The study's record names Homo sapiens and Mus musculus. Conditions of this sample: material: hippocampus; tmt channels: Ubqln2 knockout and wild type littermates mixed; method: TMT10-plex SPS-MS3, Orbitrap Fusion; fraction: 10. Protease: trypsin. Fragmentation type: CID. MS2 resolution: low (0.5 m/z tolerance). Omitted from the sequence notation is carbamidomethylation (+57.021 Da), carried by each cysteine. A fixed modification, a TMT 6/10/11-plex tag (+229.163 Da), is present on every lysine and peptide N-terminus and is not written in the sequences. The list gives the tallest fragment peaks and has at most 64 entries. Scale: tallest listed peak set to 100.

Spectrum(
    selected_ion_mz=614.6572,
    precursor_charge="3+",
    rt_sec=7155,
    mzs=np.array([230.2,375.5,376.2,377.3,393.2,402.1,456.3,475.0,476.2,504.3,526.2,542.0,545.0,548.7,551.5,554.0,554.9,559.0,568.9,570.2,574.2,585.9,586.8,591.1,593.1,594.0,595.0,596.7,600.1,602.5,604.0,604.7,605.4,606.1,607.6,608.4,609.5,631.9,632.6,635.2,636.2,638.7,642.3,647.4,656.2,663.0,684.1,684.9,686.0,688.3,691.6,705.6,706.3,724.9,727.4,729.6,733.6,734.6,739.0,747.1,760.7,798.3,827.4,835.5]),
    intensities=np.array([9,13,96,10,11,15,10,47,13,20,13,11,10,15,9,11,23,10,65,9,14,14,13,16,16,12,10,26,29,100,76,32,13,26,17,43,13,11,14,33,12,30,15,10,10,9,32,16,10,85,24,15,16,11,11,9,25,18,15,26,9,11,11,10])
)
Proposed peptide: LMASDM[Oxidation]LEACVK
Reliability: 0.50
Alternatives: LMASDM[Oxidation]IEACVK [0.50]
Neutral mass: 1840.950 Da
What each peak is for the leading candidate:
  376.2 y1
  688.3 y4-H2O
  604.0 b9 2+
  568.9 b8 2+
  475.0 y2 or y6 2+
  608.4 prec-H2O 3+
  635.2 y3
  684.1 b10 2+
  747.1 b5
  504.3 b7 2+
  706.3 y4
  636.2 y3 iso1
  377.3 y1 iso1